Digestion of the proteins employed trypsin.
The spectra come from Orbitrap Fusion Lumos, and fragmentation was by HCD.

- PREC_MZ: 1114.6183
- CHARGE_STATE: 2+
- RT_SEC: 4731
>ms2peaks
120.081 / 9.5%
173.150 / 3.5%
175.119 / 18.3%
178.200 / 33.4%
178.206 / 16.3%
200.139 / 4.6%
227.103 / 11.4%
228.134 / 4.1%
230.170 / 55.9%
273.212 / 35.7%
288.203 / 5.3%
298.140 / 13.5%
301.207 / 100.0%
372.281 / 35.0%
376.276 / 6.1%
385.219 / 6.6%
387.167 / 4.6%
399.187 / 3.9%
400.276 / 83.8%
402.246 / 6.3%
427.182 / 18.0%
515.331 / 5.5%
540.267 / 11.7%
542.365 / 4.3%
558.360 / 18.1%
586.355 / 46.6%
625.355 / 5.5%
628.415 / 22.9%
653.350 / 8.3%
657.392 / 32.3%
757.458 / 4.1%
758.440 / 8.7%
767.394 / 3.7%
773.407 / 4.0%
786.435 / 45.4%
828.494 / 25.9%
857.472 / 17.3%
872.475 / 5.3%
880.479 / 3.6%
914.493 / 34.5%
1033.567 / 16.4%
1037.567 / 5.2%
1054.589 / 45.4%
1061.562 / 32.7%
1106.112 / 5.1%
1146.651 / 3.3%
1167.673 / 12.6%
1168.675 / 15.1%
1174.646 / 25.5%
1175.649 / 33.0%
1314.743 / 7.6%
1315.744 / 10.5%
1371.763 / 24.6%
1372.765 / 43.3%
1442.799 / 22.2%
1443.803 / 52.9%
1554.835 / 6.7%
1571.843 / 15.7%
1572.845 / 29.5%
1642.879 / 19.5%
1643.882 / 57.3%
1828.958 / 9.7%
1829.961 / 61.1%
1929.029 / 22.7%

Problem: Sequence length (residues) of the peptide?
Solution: 18 residues long.

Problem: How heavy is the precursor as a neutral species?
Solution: With 1.00728 as the proton mass, (m/z − 1.00728) × 2 = 2227.222 Da.

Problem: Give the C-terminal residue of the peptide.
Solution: Arginine, R.

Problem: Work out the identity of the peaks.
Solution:
b1: 301.207
b2: 400.276
tag ion: 230.170
b3: 586.355
b5: 786.435
y9: 1054.589
a1: 273.212
a2: 372.281
b7: 914.493
b9 13C: 1175.649
b8: 1061.562
b4: 657.392
y14 13C: 1572.845
y7: 828.494
b9: 1174.646
y12: 1371.763
y5: 628.415
y13: 1442.799
y15: 1642.879
y1: 175.119
a3: 558.360
int PEAE: 427.182
b6: 857.472
a8: 1033.567
y14: 1571.843
y10 13C: 1168.675
int PEA: 298.140
y10: 1167.673
int PEAEL: 540.267
int PE: 227.103
y11 13C: 1315.744
y16: 1828.958
imm F: 120.081
a5: 758.440
int PEAELL: 653.350
y11: 1314.743
y3-NH3: 385.219
y3: 402.246
y4: 515.331
y2: 288.203
y9-NH3: 1037.567
precursor-NH3++: 1106.112
int WAE: 387.167
int LN-CO: 200.139
y6: 757.458
int LN: 228.134
a9: 1146.651

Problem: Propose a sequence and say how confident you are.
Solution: (+229.16)-AVWAEAGFLPEAELLNLR (confident)

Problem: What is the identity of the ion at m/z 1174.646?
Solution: Peak m/z 1174.646 -> b9: the first 9 residues (AVWAEAGFL), charge 1+.

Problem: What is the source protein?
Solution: Transketolase (Tkt, P40142), residues 84 to 101.

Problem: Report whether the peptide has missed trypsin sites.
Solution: No missed sites.

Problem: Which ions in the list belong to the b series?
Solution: b1, b2, b3, b4, b5, b6, b7, b8 and b9.